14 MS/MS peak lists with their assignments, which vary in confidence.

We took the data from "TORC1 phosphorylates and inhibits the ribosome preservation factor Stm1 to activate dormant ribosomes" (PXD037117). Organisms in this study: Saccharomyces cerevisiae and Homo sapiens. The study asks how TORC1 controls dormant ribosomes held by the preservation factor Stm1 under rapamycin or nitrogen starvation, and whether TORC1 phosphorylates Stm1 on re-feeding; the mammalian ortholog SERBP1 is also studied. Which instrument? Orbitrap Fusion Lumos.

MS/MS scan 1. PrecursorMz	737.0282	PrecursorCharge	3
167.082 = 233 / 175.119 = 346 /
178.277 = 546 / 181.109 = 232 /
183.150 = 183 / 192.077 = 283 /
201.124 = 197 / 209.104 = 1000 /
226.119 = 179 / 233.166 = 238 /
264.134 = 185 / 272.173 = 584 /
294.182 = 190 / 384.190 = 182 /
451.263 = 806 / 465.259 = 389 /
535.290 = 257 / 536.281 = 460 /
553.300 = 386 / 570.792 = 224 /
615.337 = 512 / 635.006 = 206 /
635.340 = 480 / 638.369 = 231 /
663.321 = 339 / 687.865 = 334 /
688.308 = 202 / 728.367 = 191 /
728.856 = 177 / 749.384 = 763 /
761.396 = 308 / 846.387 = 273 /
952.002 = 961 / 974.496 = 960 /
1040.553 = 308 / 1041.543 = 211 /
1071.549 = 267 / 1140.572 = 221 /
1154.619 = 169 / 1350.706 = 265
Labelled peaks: no assignments
Candidate peptides: unknown
Observed mass: 2208.063 Da

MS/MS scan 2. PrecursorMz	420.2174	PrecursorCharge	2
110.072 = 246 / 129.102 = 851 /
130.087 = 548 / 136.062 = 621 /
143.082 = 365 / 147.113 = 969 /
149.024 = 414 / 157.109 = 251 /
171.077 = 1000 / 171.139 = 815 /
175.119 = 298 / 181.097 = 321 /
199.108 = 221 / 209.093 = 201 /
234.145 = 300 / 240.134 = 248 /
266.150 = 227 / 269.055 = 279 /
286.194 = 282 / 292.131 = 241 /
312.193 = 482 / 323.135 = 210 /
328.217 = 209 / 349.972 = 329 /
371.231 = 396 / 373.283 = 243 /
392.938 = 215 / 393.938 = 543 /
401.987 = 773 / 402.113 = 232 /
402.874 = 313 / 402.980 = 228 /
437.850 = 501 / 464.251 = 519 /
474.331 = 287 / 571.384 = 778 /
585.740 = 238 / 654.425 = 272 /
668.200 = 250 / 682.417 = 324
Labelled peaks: 171.077 b2-H3PO4, 147.113 y1, 129.102 y1-H2O, 571.384 y5, 130.087 y1-NH3, 312.193 int. PTL, 371.231 precursor-H3PO4²⁺, 474.331 y4, 286.194 y5²⁺, 269.055 b2, 654.425 y6-H2O, 373.283 y3
Candidate peptides: {"S[+79.9663]TPTLIK": "60%", "ST[+79.9663]PTLIK": "35%"}
Too few site-determining ions to place the modification firmly.
Observed mass: 838.420 Da

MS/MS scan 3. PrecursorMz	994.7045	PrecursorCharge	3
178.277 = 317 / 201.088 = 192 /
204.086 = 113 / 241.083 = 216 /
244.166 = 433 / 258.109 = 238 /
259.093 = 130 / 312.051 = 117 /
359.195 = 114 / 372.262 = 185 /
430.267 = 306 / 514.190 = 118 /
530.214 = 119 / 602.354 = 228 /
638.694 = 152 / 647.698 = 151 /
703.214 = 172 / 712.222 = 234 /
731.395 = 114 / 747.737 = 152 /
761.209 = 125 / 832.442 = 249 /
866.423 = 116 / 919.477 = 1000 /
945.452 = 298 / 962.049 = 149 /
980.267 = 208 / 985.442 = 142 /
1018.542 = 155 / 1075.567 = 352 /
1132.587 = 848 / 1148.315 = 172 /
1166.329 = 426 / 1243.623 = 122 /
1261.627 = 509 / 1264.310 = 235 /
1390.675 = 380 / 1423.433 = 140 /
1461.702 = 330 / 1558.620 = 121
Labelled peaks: 919.477 y8, 1132.587 y11, 1261.627 y12, 244.166 y2, 1166.329 b11-H3PO4, 1390.675 y13, 1075.567 y10, 1461.702 y14, 832.442 y7, 258.109 int. EQ, 1264.310 b11, 712.222 b13-H3PO4²⁺, 602.354 y5, 241.083 int. EE-H2O, 980.267 b9-H3PO4, 201.088 int. EA, 372.262 y3, 1018.542 y9, 747.737 b14-H3PO4²⁺, 647.698 b12-H3PO4²⁺, 962.049 precursor-H3PO4³⁺, 1423.433 b13-H3PO4, 259.093 int. EE, 761.209 b13²⁺, 1243.623 y12-H2O, 514.190 b5, 731.395 y6, 359.195 int. TEK
Candidate peptides: {"SSDSHS[+79.9663]DS[+79.9663]DGEQEAEEGGVSTETEKPK": "50%", "SSDS[+79.9663]HS[+79.9663]DSDGEQEAEEGGVSTETEKPK": "10%", "SS[+79.9663]DSHS[+79.9663]DSDGEQEAEEGGVSTETEKPK": "10%", "SSDS[+79.9663]HSDS[+79.9663]DGEQEAEEGGVSTETEKPK": "5%"}
Too few site-determining ions to place the modification firmly.
Observed mass: 2981.092 Da

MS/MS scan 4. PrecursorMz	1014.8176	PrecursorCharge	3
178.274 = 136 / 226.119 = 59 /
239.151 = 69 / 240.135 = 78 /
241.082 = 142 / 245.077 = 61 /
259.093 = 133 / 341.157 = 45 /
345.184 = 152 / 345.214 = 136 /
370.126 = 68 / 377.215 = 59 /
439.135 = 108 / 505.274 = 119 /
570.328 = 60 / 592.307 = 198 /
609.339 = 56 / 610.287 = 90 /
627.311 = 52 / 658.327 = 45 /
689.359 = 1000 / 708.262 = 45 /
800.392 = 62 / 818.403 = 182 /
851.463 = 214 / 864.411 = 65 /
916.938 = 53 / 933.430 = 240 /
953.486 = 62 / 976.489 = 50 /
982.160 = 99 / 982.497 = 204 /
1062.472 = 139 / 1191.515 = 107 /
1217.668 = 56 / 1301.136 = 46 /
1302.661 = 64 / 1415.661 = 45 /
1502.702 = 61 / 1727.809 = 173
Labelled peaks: no assignments
Candidate peptides: no peptide assigned
Observed mass: 3041.431 Da

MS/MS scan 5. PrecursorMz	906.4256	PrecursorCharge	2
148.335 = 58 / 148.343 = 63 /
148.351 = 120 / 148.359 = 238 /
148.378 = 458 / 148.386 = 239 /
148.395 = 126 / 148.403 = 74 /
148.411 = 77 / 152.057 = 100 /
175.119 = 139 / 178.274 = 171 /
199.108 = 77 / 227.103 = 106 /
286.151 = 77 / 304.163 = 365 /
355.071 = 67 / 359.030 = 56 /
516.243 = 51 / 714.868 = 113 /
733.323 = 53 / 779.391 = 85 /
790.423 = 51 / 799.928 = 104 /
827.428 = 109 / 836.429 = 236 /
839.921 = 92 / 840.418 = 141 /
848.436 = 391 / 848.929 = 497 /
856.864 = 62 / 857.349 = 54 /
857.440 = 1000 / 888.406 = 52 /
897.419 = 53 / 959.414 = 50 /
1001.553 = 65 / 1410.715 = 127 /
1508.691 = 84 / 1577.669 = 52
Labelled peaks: no assignments
Candidate peptides: unknown
Observed mass: 1810.837 Da

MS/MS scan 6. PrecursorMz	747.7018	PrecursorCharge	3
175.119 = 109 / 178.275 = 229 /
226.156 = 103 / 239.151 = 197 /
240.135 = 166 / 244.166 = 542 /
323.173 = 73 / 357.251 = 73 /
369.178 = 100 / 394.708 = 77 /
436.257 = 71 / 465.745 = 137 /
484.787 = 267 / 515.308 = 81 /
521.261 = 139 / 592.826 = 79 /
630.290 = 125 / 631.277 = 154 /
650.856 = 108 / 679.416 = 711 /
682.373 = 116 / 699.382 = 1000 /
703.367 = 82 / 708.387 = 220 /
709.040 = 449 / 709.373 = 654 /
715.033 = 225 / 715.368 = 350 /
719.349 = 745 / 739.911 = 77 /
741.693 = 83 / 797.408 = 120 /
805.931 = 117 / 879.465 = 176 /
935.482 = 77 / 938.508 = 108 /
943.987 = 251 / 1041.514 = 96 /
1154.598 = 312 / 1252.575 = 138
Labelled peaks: no assignments
Candidate peptides: unidentified
Observed mass: 2240.084 Da

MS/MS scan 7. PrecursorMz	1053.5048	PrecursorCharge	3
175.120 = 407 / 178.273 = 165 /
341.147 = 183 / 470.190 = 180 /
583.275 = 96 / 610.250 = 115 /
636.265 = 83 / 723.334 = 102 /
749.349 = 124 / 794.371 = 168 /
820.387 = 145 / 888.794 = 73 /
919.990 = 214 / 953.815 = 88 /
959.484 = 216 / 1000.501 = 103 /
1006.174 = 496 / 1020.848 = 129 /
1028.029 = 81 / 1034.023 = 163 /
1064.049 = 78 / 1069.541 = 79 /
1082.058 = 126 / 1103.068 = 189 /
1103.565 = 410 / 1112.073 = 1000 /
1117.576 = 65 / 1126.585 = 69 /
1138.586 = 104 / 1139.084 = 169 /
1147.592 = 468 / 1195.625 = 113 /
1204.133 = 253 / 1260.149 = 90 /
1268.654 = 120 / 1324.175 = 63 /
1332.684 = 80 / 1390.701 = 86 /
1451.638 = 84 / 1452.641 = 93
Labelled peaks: no assignments
Candidate peptides: unidentified
Observed mass: 3157.493 Da

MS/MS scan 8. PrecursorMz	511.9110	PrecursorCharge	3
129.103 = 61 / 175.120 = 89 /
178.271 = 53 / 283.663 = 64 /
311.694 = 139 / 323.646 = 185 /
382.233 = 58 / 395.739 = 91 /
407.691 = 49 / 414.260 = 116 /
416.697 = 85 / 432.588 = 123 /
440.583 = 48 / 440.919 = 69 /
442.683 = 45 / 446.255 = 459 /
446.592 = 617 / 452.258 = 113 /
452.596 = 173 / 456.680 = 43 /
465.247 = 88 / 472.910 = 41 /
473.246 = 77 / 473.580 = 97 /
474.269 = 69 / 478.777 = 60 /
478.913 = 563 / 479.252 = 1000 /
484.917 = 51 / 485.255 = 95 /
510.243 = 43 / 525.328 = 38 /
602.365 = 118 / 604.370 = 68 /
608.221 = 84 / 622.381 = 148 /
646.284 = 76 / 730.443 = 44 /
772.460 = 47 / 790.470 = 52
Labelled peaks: 323.646 b5-H3PO4²⁺, 622.381 y5, 311.694 y5²⁺, 395.739 y7²⁺, 175.120 y1, 646.284 b5-H3PO4, 478.777 y9-H3PO4²⁺, 382.233 b3-H3PO4, 790.470 y7, 407.691 b7-H3PO4²⁺, 456.680 b7²⁺, 525.328 y4
Candidate peptides: {"RRS[+79.9663]PS[+79.9663]PAPPPRR": "99%"}
Observed mass: 1532.711 Da

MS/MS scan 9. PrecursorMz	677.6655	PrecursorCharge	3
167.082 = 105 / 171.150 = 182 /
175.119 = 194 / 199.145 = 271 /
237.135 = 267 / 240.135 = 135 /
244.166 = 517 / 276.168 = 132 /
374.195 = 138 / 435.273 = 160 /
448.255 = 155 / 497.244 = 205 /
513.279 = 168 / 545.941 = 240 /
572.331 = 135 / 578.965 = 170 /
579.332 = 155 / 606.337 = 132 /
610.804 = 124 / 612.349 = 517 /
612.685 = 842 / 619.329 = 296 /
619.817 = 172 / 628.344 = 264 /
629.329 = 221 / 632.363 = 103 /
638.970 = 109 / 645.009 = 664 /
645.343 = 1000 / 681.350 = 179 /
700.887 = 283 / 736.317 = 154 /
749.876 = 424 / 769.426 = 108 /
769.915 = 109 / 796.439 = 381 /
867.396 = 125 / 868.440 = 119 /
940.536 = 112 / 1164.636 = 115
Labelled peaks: no assignments
Candidate peptides: no confident match
Observed mass: 2029.975 Da

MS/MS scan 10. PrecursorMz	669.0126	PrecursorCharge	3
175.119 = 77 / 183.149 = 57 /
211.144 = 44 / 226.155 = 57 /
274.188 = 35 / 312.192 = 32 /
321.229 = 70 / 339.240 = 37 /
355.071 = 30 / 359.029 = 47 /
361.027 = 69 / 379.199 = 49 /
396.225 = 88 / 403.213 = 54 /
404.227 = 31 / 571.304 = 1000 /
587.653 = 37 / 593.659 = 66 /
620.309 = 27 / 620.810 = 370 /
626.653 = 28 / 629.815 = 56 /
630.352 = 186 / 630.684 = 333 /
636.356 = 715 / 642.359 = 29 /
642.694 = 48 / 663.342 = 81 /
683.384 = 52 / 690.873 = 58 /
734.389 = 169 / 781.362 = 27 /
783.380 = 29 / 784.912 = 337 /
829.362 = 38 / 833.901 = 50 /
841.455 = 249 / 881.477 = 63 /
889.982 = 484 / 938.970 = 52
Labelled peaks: no assignments
Candidate peptides: not identified
Observed mass: 2004.016 Da

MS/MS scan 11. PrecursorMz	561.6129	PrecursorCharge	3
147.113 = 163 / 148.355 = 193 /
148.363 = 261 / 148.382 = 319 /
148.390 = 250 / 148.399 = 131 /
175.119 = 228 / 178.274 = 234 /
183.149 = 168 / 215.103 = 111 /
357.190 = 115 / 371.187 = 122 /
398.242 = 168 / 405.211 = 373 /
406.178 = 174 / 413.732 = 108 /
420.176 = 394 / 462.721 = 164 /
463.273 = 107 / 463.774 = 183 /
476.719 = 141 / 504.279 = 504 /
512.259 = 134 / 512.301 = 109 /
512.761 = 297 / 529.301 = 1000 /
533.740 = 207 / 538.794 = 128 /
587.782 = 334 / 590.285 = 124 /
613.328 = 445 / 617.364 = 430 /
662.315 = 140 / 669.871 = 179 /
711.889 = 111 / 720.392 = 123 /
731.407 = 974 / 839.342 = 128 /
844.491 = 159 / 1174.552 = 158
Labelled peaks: no assignments
Candidate peptides: none found
Observed mass: 1681.817 Da

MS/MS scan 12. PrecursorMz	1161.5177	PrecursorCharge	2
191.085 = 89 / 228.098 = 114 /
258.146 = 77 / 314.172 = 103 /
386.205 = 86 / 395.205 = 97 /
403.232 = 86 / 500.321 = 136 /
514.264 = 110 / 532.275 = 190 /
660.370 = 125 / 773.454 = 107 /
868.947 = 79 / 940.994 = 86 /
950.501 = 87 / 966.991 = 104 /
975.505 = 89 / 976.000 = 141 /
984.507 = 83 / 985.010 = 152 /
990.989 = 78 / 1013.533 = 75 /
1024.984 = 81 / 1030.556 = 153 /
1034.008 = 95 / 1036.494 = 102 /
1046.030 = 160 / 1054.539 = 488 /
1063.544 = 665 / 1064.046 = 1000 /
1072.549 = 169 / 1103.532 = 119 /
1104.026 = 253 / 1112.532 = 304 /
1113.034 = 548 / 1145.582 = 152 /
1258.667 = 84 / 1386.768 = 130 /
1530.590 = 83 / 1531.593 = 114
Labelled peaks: 1113.034 precursor-H3PO4²⁺ isotope, 1112.532 precursor-H3PO4²⁺, 532.275 y4, 1030.556 y8, 1145.582 y9, 1386.768 y11, 660.370 y5, 228.098 b3-H3PO4, 514.264 y4-H2O, 773.454 y6, 386.205 y3-NH3, 403.232 y3, 1258.667 y10, 258.146 y2-NH3, 1013.533 y8-NH3
Candidate peptides: {"SAS[+79.9663]QS[+79.9663]SLDKLDQELKEQQK": "25%", "SAS[+79.9663]QSS[+79.9663]LDKLDQELKEQQK": "25%", "SASQS[+79.9663]S[+79.9663]LDKLDQELKEQQK": "15%", "S[+79.9663]ASQS[+79.9663]SLDKLDQELKEQQK": "15%"}
Too few site-determining ions to place the modification firmly.
Observed mass: 2321.021 Da

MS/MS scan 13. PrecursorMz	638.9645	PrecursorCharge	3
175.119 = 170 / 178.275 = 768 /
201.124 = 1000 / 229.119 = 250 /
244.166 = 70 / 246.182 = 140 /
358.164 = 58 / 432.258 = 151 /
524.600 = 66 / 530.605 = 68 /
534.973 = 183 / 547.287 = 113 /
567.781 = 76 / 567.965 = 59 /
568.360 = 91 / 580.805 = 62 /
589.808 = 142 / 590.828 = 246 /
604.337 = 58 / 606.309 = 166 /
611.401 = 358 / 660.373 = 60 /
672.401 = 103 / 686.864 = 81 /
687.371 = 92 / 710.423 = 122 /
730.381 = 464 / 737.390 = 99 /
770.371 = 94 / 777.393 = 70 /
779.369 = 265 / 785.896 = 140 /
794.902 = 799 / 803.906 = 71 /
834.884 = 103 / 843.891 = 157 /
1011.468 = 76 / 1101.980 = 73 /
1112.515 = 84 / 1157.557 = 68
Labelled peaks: 201.124 a2, 794.902 y14-H3PO4²⁺, 730.381 y13-H3PO4²⁺, 779.369 y13²⁺, 229.119 b2, 175.119 y1, 606.309 precursor-H3PO4³⁺, 843.891 y14²⁺, 432.258 y3, 547.287 y4, 834.884 y14-H2O²⁺, 770.371 y13-H2O²⁺, 687.371 y12-H3PO4²⁺ isotope, 686.864 y12-H3PO4²⁺, 1157.557 b11-H3PO4, 660.373 y5, 358.164 b3
Candidate peptides: {"DLESTSRDS[+79.9663]LALDKER": "50%", "DLESTS[+79.9663]RDSLALDKER": "35%", "DLEST[+79.9663]SRDSLALDKER": "10%"}
Too few site-determining ions to place the modification firmly.
Observed mass: 1913.872 Da

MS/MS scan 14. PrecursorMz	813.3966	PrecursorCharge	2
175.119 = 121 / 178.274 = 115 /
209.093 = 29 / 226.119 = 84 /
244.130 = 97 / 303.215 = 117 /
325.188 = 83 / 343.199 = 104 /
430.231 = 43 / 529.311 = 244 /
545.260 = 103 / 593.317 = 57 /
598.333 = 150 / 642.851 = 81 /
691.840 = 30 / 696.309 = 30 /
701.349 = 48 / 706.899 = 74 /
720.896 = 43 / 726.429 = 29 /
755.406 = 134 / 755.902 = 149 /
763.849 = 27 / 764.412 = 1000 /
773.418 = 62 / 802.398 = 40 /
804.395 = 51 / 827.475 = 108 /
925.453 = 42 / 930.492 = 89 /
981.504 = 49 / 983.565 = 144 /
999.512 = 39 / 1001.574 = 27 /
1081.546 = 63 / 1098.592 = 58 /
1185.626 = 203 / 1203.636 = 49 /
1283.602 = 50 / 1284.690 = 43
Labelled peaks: 764.412 precursor-H3PO4²⁺, 529.311 y4, 1185.626 y11-H3PO4, 598.333 y5-H3PO4, 983.565 y9-H3PO4, 175.119 y1, 303.215 y2, 827.475 y7-H3PO4, 343.199 b3, 545.260 b5, 244.130 b2, 930.492 b9, 226.119 b2-H2O, 325.188 b3-H2O, 642.851 y12-H3PO4²⁺, 706.899 y13-H3PO4²⁺, 1081.546 y9, 1098.592 y10-H3PO4, 593.317 y11-H3PO4²⁺, 804.395 precursor-H2O²⁺, 1283.602 y11, 701.349 b7, 1284.690 y12-H3PO4, 430.231 b4, 925.453 y7, 802.398 b8, 999.512 b10-H3PO4, 691.840 y12²⁺, 696.309 y5, 726.429 y6-H3PO4
Candidate peptides: {"DKVSDGVTKS[+79.9663]PEKR": "99%"}
Observed mass: 1624.779 Da